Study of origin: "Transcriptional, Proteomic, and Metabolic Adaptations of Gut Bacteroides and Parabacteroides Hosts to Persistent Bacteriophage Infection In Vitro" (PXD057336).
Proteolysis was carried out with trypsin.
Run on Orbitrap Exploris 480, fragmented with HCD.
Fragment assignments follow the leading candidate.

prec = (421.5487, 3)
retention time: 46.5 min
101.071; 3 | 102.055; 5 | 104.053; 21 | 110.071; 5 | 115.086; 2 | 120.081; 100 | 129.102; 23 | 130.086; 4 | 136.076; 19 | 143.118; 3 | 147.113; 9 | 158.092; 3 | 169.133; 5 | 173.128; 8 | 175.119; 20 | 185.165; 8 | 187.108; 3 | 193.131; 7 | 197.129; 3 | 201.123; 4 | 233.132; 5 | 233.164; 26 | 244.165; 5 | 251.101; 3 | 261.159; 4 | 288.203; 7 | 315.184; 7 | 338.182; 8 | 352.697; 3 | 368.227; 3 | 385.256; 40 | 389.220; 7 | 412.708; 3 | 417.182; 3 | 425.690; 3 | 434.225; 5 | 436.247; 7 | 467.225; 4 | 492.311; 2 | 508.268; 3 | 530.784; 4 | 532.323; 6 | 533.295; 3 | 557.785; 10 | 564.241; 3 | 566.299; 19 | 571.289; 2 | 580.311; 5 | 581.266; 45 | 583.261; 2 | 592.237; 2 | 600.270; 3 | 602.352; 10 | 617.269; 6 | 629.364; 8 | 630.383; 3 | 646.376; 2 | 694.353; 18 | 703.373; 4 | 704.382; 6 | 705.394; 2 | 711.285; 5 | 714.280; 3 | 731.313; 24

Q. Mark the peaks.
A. 175.119 is y1+ +R, 288.203 is y2+ +L, 385.256 is y3+ +P, 193.131 is y3++, 532.323 is y4+ +F, 530.784 is y8++, 566.299 is y9++ +A, 617.269 is b5+, 731.313 is b6+ +N, 158.092 is y1-NH3+, 368.227 is y3-NH3+, 557.785 is y9-NH3++, 714.280 is b6-NH3+, 102.055 is imm(E), 104.053 is imm(M), 120.081 is imm(F)

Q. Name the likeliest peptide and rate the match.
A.
1. MAREENFPLR 0.99

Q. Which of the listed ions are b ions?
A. b5 and b6.

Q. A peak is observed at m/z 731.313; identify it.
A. m/z 731.313, ion b6+, the first 6 residues (MAREEN), charge 1+.